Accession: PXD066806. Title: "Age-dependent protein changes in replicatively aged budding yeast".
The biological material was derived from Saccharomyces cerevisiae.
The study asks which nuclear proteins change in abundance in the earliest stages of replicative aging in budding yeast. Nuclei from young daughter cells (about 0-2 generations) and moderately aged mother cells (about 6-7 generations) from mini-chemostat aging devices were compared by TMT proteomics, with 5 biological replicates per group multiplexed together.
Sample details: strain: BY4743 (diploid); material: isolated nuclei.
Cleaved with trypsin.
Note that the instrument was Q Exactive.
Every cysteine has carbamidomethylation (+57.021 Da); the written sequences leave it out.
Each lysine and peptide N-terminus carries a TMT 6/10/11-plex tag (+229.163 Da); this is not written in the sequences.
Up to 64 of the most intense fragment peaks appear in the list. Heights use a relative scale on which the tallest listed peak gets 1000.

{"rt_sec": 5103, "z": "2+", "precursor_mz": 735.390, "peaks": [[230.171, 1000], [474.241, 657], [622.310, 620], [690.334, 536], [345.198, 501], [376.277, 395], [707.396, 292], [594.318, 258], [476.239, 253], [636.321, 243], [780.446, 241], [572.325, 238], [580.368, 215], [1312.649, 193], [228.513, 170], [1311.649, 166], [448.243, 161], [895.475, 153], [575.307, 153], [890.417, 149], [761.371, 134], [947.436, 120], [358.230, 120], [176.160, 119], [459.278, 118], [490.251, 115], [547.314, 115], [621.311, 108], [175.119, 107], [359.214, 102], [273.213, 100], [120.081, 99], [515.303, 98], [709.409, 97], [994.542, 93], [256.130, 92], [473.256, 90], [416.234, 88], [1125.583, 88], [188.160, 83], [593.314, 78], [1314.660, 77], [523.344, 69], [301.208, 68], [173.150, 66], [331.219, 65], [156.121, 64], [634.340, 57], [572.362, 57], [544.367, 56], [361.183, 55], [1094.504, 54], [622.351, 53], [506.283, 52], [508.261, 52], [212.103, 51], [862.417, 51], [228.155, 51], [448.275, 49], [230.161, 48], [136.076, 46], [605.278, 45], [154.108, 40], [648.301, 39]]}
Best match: DMVDAEGFK
Chance of being right: 99%
Mods: only the fixed ones
Theoretical neutral mass: 1468.7638 Da
Explained intensity: 47%
Cleavages seen: 8 of 8
Protein match: Peroxiredoxin PRX1, mitochondrial (PRX1, P34227)
Position in protein: 156-164
Taxon: Saccharomyces cerevisiae
Precursor neutral mass: 1468.765 Da
Matched peaks:
  230.171 tag ion
  690.334 b4
  345.198 b1
  376.277 y1
  476.239 b2
  780.446 y5
  580.368 y3
  448.243 y6 2+
  895.475 y6
  575.307 b3
  890.417 b6
  761.371 b5
  947.436 b7
  547.314 a3
  120.081 F immonium
  709.409 y4
  994.542 y7
  1125.583 y8
  523.344 y2
  1094.504 b8
  862.417 a6